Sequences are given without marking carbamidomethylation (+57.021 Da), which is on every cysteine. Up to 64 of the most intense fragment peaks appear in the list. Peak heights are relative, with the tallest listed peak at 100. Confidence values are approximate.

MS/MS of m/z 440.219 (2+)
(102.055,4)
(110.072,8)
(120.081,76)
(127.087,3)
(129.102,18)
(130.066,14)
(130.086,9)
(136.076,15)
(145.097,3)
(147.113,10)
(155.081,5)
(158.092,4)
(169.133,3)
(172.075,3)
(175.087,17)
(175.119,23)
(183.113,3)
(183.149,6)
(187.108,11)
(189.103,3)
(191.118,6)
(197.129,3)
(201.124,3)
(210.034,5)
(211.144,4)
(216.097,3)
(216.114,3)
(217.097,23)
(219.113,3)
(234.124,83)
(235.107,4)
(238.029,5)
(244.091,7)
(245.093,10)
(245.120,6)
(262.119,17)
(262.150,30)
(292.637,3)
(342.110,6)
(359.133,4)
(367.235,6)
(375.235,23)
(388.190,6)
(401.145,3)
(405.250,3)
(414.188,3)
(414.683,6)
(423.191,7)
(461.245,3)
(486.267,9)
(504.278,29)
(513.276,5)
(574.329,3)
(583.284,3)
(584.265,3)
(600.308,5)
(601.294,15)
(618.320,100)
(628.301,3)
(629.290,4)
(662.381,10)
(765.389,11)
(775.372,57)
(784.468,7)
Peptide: NFNELSR (99%)
Mods: none; Monoisotopic mass: 878.4246 Da; Explained intensity: 58%; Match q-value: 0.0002; Observed mass: 878.423 Da
Marked peaks:
618.320  y5
234.124  a2
120.081  F immonium
262.150  y2
504.278  y4
375.235  y3
175.119  y1
262.119  b2
601.294  y5-NH3
765.389  y6
245.093  b2-NH3
486.267  y4-H2O
244.091  int(NE)
600.308  y5-H2O
158.092  y1-NH3
102.055  E immonium
359.133  b3-NH3
201.124  int(LS)
183.113  int(LS-H2O)
216.097  int(NE-CO)

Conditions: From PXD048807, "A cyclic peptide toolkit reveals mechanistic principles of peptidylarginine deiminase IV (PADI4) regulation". This sample is of Mus musculus origin. Experimental condition: strain: E14 mouse embryonic stem cells; material: cell lysate; genotype: stable expression of human PADI4; extract: cyclic peptide pull-down. enzyme=trypsin. Acquisition: HCD on Q Exactive.